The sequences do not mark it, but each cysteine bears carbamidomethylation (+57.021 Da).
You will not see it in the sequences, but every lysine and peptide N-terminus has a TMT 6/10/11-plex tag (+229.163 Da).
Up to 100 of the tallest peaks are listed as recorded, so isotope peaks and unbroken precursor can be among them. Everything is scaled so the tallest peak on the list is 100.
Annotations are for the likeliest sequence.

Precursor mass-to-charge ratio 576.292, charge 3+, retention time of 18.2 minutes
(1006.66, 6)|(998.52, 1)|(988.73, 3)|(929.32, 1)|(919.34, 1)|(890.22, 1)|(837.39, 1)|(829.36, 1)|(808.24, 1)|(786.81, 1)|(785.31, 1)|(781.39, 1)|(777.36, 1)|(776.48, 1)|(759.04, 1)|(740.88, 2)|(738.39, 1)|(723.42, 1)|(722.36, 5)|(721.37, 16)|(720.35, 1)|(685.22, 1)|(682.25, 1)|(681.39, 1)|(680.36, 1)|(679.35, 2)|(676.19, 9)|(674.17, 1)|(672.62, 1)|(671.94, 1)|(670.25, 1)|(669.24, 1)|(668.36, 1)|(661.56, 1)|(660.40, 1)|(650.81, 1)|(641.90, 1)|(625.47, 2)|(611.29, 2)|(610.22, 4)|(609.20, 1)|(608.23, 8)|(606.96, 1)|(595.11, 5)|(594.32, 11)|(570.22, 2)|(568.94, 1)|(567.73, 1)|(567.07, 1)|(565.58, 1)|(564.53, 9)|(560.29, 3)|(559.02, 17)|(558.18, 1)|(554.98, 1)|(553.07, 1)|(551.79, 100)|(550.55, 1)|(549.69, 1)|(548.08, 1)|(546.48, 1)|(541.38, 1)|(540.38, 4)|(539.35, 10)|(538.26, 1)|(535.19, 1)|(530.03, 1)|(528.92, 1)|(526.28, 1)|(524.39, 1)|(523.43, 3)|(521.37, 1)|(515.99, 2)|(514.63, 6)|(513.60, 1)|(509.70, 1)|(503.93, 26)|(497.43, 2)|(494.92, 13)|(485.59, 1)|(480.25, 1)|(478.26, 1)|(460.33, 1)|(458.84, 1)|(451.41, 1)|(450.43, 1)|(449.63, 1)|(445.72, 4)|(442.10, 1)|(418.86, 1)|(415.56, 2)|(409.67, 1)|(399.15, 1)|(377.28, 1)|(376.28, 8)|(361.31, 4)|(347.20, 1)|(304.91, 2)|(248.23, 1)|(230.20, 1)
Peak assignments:
494.92 y9-18^2
503.93 y9^2
515.99 b7-18^2
560.29 y10^2
608.23 b3
609.20 b3+i
625.47 b9^2
721.37 b4
722.36 b4+i
1006.66 y9
Proposed peptide: SYQIPTENSMTAR
Reliability: firm, 99%
Other candidates: n/a
Mods: only the fixed ones | Share of listed intensity explained: 24% | Backbone bonds with an ion: 3 of 12 | From protein: Desmoglein-2 (DSG2, Q14126) | Position in protein: 1060-1072 | Specificity: one end was not made by the enzyme

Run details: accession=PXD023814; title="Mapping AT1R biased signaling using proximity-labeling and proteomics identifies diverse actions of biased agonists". The sample was taken from Homo sapiens. Experimental condition: material: cells (streptavidin-enriched proximity-labeled proteins); genotype: doxycycline-inducible AT1R-APEX overexpression; extract: biotin-streptavidin enrichment; method: TMT multiplexed labeling, Orbitrap. Enzyme: trypsin. Fragment ions were generated by CID. Fragments were measured at unit resolution, so match them within 0.5 m/z.